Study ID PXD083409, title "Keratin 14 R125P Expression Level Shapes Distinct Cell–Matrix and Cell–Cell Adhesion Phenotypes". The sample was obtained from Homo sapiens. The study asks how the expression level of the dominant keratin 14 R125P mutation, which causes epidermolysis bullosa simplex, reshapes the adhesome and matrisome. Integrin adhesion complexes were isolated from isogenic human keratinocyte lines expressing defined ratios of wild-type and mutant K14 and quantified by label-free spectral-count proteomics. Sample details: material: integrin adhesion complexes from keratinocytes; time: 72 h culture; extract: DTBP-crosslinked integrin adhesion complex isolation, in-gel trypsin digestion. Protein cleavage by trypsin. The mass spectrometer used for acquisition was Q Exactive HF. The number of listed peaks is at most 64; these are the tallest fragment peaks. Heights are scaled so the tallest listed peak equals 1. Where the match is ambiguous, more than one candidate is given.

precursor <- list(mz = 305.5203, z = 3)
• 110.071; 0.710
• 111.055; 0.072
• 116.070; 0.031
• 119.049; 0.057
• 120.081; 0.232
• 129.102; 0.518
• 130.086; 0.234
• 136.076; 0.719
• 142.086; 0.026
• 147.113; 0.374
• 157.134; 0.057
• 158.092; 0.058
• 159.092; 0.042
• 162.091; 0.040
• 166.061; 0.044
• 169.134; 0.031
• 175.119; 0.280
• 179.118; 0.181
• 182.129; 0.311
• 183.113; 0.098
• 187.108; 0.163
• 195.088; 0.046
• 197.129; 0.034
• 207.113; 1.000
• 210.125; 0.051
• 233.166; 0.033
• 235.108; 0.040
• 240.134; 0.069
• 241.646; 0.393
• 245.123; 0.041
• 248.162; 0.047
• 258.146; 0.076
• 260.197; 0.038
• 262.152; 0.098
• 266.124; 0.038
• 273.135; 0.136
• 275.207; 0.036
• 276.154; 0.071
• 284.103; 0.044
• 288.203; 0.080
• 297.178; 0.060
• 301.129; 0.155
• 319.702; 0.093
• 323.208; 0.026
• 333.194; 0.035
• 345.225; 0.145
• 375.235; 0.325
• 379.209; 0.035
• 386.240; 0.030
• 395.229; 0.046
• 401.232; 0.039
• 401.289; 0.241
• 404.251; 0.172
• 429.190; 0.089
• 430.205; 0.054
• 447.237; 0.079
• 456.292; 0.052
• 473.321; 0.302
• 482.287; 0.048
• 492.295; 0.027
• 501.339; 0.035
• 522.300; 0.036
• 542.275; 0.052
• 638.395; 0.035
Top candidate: LYHQLIK [98%]
Modified residues: none; Error: +0.6 ppm; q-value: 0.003; Residues the ladder does not order: none
Matched peaks: 110.071 = immonium H; 129.102 = y1-H2O; 130.086 = y1-NH3; 136.076 = immonium Y; 147.113 = y1; 260.197 = y2; 319.702 = y5++; 379.209 = internal-HQL; 401.232 = y6++; 429.190 = internal-YHQ; 492.295 = internal-HQLI; 501.339 = y4; 542.275 = b4; 638.395 = y5